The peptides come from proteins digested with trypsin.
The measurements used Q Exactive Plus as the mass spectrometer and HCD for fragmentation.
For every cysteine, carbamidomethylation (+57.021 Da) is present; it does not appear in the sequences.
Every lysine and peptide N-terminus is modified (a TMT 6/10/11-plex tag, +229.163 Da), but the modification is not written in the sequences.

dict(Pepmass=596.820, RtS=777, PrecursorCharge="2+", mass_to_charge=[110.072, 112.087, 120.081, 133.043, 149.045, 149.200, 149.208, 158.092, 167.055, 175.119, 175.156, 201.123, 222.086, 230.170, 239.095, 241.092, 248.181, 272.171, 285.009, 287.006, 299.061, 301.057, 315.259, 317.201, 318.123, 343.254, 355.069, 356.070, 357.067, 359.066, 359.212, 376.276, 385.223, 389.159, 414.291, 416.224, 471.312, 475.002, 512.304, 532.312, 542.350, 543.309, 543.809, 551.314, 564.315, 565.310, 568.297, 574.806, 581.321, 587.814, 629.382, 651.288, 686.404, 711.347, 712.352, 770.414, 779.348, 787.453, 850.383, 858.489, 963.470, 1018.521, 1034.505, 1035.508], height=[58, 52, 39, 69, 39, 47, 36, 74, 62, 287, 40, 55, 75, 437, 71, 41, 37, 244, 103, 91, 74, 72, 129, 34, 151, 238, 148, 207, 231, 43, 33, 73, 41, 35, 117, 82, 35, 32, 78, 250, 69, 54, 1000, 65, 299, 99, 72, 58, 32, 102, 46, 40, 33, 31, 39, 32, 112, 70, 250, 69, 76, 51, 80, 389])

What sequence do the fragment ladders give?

Taking the precursor at m/z 596.820 with its charge of 2+, we get a neutral mass of 1191.625 Da.

In the y series, reading runs from the C-terminus and begins at water plus a proton (19.018):
y1 175.119: +156.101 = R
y ion 651.288: +476.169 = a stretch of undetermined residues
y ion 779.348: +128.060 = a gap (could be Q, or A + G, in either order)
y ion 850.383: +71.035 = A
Spacing between the final y ion and MH+: 342.25 = L/I with the terminal +229.16

Here is the b series, read from the N-terminus and starting from a proton (1.007):
b1 343.254: +342.247 = L/I with the terminal +229.16
b2 414.291: +71.037 = A
b3 471.312: +57.021 = G
b4 542.350: +71.038 = A
b5 629.382: +87.032 = S
b6 686.404: +57.022 = G
b7 787.453: +101.049 = T
b8 858.489: +71.036 = A
b9 1018.521: +160.032 = C(+57.02)
Remaining mass between the last b ion and MH+ - H2O: 156.10 = R

The match is LAGASGTACR (calculated mass 1191.623 Da). Note that the steps do not separate L from I.

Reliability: 99%
Explained peaks: 112.087 immonium R-NH3 | 133.043 immonium C(cam) | 158.092 y_1-NH3 | 175.119 y_1 | 230.170 intact tag | 315.259 a_1 | 318.123 y_2-NH3 | 343.254 b_1 | 389.159 y_3-NH3 | 414.291 b_2 | 471.312 b_3 | 542.350 b_4 | 587.814 parent-H2O 2+ | 629.382 b_5 | 651.288 y_6 | 686.404 b_6 | 779.348 y_8 | 787.453 b_7 | 850.383 y_9 | 858.489 b_8 | 1018.521 b_9